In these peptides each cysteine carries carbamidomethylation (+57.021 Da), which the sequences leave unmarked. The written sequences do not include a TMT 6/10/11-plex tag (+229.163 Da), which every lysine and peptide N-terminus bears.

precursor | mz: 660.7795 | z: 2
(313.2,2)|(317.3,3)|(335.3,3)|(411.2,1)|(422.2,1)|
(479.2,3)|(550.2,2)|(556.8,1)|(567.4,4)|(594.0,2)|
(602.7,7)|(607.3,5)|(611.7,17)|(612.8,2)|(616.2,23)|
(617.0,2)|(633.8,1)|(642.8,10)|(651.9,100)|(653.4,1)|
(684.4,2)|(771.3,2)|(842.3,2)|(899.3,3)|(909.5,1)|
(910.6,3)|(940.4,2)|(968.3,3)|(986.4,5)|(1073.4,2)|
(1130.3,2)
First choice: SAS[Phospho]ESAGSSGTA
Confidence: 80%
Runners-up: S[Phospho]ASESAGSSGTA (prob. 10%); SASES[Phospho]AGSSGTA (prob. 5%)
Too few site-determining ions to place the modification firmly.
Organism: Mus musculus | Observed mass: 1319.544 Da
Fragment ions under the best match: 317.3 (b1+), 335.3 (y4+), 422.2 (y5+), 479.2 (y6+), 611.7 (precursor-H3PO4++), 651.9 (precursor-H2O++), 684.4 (b4+), 771.3 (b5+), 842.3 (b6+), 899.3 (b7+), 968.3 (b8-H2O+), 1073.4 (b9+)

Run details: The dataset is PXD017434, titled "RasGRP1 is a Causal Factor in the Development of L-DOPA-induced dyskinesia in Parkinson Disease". The sample was taken from Mus musculus. Recorded for this sample: material: striatum; treatment: L-DOPA; extract: phosphopeptide enrichment (Fe-NTA). Digestion: trypsin. Instrument used: Orbitrap Fusion. Fragmentation used: CID. Low-resolution MS/MS; allow 0.5 m/z on fragment masses.